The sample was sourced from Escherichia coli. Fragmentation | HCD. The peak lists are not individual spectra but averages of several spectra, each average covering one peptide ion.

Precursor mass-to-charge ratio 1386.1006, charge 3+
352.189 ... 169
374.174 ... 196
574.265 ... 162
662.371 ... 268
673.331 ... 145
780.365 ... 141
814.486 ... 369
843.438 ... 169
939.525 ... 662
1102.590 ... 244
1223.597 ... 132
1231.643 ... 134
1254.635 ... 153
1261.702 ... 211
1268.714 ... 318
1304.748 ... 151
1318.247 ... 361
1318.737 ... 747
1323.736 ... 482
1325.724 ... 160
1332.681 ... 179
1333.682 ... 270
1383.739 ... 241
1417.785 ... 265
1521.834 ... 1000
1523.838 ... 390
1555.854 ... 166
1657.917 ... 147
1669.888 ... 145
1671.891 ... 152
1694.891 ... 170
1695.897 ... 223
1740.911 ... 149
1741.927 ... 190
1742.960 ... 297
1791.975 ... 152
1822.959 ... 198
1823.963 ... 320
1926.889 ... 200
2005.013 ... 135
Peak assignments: 814.486 (y7) | 1323.736 (y12) | 662.371 (y12(2+)) | 1521.834 (y14) | 574.265 (b6) | 673.331 (b7) | 843.438 (b9) | 1261.702 (b25(2+)) | 1318.247 (b26(2+)) | 1671.891 (b33(2+)) | 1318.737 (b26(2+) isotope)
Interpretation: VC[+57.0215]SGGIVGLGETVKDRAGLLLQLANLPTPPESVPINMLVK [0.60]; alternatively anything else [0.40]